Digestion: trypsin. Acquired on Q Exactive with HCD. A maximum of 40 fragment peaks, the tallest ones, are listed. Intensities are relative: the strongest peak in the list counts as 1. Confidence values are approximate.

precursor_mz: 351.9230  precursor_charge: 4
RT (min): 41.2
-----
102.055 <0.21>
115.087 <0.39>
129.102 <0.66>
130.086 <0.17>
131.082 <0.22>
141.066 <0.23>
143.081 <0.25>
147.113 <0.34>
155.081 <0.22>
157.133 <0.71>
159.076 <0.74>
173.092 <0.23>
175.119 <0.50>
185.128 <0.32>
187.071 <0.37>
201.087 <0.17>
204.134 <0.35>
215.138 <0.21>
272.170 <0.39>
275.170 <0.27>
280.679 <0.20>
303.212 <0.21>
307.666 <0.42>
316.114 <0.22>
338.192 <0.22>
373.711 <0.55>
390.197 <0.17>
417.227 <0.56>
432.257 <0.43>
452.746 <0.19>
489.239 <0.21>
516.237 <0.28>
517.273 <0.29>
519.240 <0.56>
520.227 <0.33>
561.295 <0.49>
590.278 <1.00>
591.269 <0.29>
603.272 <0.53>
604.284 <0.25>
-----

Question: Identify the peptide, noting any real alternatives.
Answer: {"DAEANASADKEKR": "99%"}

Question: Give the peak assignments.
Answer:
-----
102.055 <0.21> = immonium E
115.087 <0.39> = none
129.102 <0.66> = none
130.086 <0.17> = none
131.082 <0.22> = none
141.066 <0.23> = none
143.081 <0.25> = none
147.113 <0.34> = none
155.081 <0.22> = none
157.133 <0.71> = none
159.076 <0.74> = a2
173.092 <0.23> = none
175.119 <0.50> = y1
185.128 <0.32> = none
187.071 <0.37> = b2
201.087 <0.17> = none
204.134 <0.35> = none
215.138 <0.21> = none
272.170 <0.39> = none
275.170 <0.27> = none
280.679 <0.20> = y4(2+)
303.212 <0.21> = y2
307.666 <0.42> = none
316.114 <0.22> = b3
338.192 <0.22> = y5(2+)
373.711 <0.55> = y6(2+)
390.197 <0.17> = none
417.227 <0.56> = y7(2+)
432.257 <0.43> = y3
452.746 <0.19> = y8(2+)
489.239 <0.21> = none
516.237 <0.28> = none
517.273 <0.29> = none
519.240 <0.56> = none
520.227 <0.33> = none
561.295 <0.49> = none
590.278 <1.00> = none
591.269 <0.29> = none
603.272 <0.53> = none
604.284 <0.25> = none
-----

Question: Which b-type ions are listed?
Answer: b2 and b3.

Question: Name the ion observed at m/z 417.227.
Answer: m/z: 417.227 | Ion: y7(2+) | Description: the last 7 residues (SADKEKR), charge 2+

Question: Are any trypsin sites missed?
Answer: 2 left uncut: after K10 and K12.